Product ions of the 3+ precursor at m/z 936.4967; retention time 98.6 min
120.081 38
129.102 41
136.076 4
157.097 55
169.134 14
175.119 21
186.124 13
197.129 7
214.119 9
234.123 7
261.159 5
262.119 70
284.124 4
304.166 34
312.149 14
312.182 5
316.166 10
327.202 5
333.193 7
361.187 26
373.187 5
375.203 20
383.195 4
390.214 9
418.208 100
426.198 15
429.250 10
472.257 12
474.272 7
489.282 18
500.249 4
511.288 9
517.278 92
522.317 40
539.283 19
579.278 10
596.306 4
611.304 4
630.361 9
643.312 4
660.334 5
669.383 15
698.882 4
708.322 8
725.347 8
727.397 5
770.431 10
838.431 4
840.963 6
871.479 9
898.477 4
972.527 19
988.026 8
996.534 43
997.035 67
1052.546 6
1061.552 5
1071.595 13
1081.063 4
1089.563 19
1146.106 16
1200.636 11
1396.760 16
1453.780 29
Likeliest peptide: [Carbamyl]-IFNVLGEPVDNLGPVEVTTTFPIHR, 0.90
Mods: carbamylation on the N-terminus; Molecular formula: C128H199N33O38; Theoretical neutral mass: 2806.4654 Da; Error: +1.0 ppm; Intensity explained: 86%; Backbone bonds with an ion: 18 of 24; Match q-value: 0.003; Protein: ATP synthase subunit beta, chloroplastic (atpB, P06284); Order taken from the database: G6-E7, P8-V9, N11-L12, P14-V15, P22-H24
Peak annotations:
m/z 418.208: b3
m/z 517.278: b4
m/z 262.119: FN internal
m/z 997.035: y18^2+i
m/z 157.097: b1
m/z 996.534: y18^2
m/z 129.102: a1
m/z 522.317: y4
m/z 120.081: immonium F
m/z 304.166: b2
m/z 1453.780: y13
m/z 361.187: FNV internal
m/z 175.119: y1
m/z 1089.563: y20^2
m/z 972.527: y8
m/z 539.283: PVDNL internal
m/z 489.282: a4
m/z 1396.760: y12
m/z 1146.106: y21^2
m/z 669.383: y5
m/z 426.198: PVDN internal
m/z 169.134: PV-CO internal
m/z 186.124: NV-CO internal
m/z 1071.595: y9
m/z 1200.636: y10
m/z 770.431: y6
m/z 871.479: y7
m/z 630.361: b5
m/z 214.119: NV internal
m/z 390.214: a3
m/z 988.026: y18-NH3^2
m/z 474.272: FNVL internal
m/z 234.123: FN-CO internal
m/z 197.129: PV internal
m/z 840.963: y15^2
m/z 1052.546: y19-NH3^2
m/z 327.202: NVL internal
m/z 727.397: y13^2
m/z 284.124: GEP internal
m/z 698.882: y12^2
m/z 898.477: y16^2
m/z 596.306: PVDNLG internal
m/z 500.249: b4-NH3
m/z 383.195: GEPV internal

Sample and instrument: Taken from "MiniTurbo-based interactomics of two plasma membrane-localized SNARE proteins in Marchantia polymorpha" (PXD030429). Organism: Marchantia polymorpha. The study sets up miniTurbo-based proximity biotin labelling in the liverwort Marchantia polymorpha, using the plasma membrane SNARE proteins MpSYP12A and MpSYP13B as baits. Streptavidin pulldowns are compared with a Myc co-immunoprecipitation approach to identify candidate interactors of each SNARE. Streptavidin or Myc-Trap pulldown, on-bead trypsin digestion, stage-tip desalting; nanoLC C18 (EASY-nLC) coupled to Q Exactive (Plus), DDA Top10/Top15 HCD. Proteolytic enzyme: trypsin. Mass spectrometer: Q Exactive. Fragmentation method: HCD.